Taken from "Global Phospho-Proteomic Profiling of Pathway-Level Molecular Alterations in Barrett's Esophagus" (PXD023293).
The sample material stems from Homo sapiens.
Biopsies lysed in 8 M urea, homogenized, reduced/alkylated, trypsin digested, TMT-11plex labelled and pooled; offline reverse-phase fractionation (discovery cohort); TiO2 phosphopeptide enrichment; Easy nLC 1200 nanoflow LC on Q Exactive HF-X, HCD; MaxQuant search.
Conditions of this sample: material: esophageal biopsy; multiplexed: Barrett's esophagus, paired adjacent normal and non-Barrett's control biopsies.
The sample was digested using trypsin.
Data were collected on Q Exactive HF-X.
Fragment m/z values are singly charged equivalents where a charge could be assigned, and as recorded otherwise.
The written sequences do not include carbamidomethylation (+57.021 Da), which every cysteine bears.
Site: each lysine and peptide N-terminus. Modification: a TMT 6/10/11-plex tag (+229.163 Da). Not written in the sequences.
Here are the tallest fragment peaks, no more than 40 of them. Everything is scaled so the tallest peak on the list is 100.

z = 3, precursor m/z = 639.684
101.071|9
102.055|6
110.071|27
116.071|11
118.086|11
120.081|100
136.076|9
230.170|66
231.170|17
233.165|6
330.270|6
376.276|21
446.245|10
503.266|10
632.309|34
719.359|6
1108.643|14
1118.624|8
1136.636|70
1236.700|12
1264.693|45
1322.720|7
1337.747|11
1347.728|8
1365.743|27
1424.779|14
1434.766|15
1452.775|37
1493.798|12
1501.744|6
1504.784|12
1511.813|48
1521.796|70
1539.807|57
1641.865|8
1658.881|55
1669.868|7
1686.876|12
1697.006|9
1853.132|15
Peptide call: SEGEFKQTSSFLV (near certain, 99%)
Chemical formula: C81[13C]8H139N17[15N]2O27
Cleavages seen: 10 of 12
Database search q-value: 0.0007
From protein: Junctional adhesion molecule A (F11R, Q9Y624)
Location: 287-299
Species: Homo sapiens
Order taken from the database: S1-E2, F5-K6
What each peak is:
101.071	imm. Q
102.055	imm. E
118.086	y1
120.081	imm. F
230.170	tag ion
231.170	y2
446.245	b2
503.266	b3
632.309	b4
1108.643	a6
1118.624	b6-H2O
1136.636	b6
1236.700	a7
1264.693	b7
1337.747	a8
1347.728	b8-H2O
1365.743	b8
1424.779	a9
1434.766	b9-H2O
1452.775	b9
1511.813	a10
1521.796	b10-H2O
1539.807	b10
1658.881	a11
1686.876	b11